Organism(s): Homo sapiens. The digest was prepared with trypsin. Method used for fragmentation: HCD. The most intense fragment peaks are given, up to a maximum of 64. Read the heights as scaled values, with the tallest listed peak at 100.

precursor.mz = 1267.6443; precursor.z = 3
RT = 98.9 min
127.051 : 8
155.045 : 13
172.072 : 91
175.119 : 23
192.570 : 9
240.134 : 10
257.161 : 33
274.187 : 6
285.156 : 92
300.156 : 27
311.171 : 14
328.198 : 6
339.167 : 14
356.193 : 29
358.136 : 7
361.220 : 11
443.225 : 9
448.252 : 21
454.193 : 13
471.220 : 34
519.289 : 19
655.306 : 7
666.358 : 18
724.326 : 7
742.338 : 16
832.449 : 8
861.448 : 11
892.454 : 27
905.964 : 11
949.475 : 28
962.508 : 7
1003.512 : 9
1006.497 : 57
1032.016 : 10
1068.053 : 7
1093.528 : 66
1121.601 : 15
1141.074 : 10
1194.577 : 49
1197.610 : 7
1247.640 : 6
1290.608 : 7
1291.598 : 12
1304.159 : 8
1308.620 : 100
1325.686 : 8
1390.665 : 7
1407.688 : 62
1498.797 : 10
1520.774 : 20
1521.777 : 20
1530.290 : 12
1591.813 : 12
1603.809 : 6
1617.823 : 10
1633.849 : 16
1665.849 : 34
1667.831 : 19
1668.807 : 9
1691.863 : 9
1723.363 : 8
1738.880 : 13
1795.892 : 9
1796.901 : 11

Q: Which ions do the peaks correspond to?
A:
175.119,y1
274.187,y2
361.220,y3
448.252,y4
519.289,y5
666.358,y6
892.454,y8
949.475,y9
1006.497,y10
1093.528,y11
1308.620,y13
1407.688,y14
1520.774,y15
1032.016,y20++
1530.290,y28++
1665.849,y31++
1723.363,y32++
172.072,b2
285.156,b3
356.193,b4
471.220,b5
655.306,b7
742.338,b8
1591.813,b15
1738.880,b16
1795.892,b17
1141.074,b21++
1197.610,b22++
1304.159,b24++
1290.608,y13-H2O
1291.598,y13-NH3
1390.665,y14-NH3
1603.809,y16-CH4SO
1521.777,y28-NH3++
1633.849,y31-CH4SO++
155.045,b2-NH3
339.167,b4-NH3
454.193,b5-NH3
724.326,b8-H2O
1668.807,b32-NH3++
257.161,a3
328.198,a4
443.225,a5
300.156,int. IAD
1796.901,b17 isotope

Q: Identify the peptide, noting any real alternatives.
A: GNIADPSSPELLHFLFGPLQM(ox)IVNTSGGPEFASSVR (fairly high)

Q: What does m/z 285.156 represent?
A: Assignment for m/z 285.156: b3, i.e. the first 3 residues (GNI), charge 1+.

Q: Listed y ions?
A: y1, y2, y3, y4, y5, y6, y8, y9, y10, y11, y13, y14, y15, y20, y28, y31 and y32.

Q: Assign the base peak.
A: The ion at m/z 1308.620 is y13, corresponding to the last 13 residues (NTSGGPEFASSVR), charge 1+.

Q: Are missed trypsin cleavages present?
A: It has none.